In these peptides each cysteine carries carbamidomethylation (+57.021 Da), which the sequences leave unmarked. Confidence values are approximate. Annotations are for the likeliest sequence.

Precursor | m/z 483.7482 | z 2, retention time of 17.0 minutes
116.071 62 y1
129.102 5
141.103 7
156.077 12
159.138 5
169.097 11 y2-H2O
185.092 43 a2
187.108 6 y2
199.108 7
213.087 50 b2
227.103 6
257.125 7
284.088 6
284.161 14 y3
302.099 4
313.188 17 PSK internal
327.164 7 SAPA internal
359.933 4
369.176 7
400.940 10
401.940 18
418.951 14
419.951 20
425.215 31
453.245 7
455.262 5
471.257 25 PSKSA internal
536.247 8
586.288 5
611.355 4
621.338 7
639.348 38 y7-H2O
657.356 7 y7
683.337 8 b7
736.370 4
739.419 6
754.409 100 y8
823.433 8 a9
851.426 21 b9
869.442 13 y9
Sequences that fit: {"PDPSKSAPAP": "confident, 99%"}
Modifications: none
Monoisotopic mass: 965.4818 Da
Bonds covered: 6 of 9
Neutral mass: 965.482 Da
Specificity: one end was not made by the enzyme
Order not shown by the fragments: S4-A7

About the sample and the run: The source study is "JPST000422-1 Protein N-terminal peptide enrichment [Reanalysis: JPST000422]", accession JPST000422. Development of CHAMP, a method enriching protein N-terminal peptides by TrypN digestion followed by strong cation exchange chromatography without chemical derivatization. These runs are gradient SCX fractions of TrypN-digested HEK293T cell lysate peptides, each analysed by nanoLC-MS/MS to map where N-terminal and internal peptides elute. Experimental condition: run type: fraction series; organism: Homo sapiens; strain: HEK293T; material: cells; extract: TrypN digest, SCX salt gradient fractionation; fraction: SCX fraction 15. Proteolytic enzyme: trypsin. The spectra were recorded on Orbitrap Fusion Lumos.